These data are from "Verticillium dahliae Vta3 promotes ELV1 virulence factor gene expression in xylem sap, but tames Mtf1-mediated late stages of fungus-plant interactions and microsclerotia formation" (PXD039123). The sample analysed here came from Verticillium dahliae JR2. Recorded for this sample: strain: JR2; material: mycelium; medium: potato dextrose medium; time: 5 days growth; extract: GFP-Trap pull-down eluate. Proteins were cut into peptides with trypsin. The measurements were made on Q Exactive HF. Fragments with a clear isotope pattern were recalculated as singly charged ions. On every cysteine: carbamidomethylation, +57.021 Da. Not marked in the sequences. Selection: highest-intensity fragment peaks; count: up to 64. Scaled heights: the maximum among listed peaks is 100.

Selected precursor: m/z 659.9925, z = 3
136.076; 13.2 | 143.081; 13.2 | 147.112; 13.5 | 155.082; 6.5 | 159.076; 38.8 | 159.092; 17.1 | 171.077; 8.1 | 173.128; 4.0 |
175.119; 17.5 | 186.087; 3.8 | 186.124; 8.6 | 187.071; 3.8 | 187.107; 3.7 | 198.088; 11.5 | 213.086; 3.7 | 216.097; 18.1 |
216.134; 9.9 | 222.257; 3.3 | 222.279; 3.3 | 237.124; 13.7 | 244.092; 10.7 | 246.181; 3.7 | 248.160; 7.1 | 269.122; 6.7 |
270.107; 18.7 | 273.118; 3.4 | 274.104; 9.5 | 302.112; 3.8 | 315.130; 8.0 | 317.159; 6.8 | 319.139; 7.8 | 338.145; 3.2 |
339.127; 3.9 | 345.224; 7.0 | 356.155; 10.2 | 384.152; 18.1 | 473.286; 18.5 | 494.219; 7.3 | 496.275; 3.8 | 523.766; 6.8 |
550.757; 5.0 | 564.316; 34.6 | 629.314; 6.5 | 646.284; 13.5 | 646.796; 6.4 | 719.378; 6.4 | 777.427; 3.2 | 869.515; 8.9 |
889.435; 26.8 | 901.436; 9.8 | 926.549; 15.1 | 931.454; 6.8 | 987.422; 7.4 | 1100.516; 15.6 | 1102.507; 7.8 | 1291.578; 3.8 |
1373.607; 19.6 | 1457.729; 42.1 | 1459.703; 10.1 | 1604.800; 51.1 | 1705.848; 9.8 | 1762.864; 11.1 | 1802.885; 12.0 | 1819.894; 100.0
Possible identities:
  SAGGTFSIRPDTEGEQLGR, 99%
Modified residues: none
Molecular formula: C82H132N26O31
Monoisotopic mass: 1976.9552 Da
Precursor mass error: +0.2 ppm
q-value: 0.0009
Precursor neutral mass: 1976.956 Da
Order not fixed by the main ion series: S1-A2, S7-I8, R9-D11, T12-E15, L17-G18
Labelled peaks: 159.076 b2+, 175.119 y1+, 186.087 internal AGG, 187.071 internal EG, 198.088 b3-H2O+, 213.086 internal PD, 216.097 b3+, 273.118 b4+, 315.130 internal GEQ, 345.224 y3+, 356.155 b5-H2O+, 473.286 y4+, 494.219 y9-NH3++, 629.314 y11++, 889.435 y8+, 901.436 y17-H2O++, 1457.729 y13+, 1604.800 y14+, 1705.848 y15+, 1762.864 y16+, 1819.894 y17+